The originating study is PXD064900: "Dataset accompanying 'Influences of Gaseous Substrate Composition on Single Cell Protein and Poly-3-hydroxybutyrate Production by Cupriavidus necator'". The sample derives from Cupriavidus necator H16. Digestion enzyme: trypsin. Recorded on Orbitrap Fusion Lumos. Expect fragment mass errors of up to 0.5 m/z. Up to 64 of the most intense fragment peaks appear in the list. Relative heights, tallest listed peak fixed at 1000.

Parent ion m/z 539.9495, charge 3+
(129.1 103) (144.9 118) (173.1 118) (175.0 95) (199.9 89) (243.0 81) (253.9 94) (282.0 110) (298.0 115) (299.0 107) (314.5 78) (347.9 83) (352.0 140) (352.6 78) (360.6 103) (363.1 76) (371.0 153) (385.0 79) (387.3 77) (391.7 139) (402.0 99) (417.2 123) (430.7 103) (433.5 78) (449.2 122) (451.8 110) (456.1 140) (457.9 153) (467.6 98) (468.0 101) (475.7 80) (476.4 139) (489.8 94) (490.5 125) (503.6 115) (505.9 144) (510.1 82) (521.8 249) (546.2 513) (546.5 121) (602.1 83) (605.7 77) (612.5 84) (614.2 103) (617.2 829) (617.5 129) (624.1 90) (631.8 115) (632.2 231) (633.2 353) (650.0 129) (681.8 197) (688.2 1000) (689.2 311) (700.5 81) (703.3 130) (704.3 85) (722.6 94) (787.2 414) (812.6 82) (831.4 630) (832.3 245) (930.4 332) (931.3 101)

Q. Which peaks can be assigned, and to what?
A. [(175.0, "y1"), (352.6, "b7^2+"), (385.0, "y8-H2O^2+"), (417.2, "y4"), (546.2, "y5"), (614.2, "b6-H2O"), (617.2, "y6"), (632.2, "b6"), (688.2, "y7"), (689.2, "y7 isotope"), (703.3, "b7"), (787.2, "y8"), (831.4, "b8"), (832.3, "b8 isotope"), (930.4, "b9"), (931.3, "b9 isotope")]

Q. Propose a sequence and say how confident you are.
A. KSTPFAAQVAAENAGR (very strong)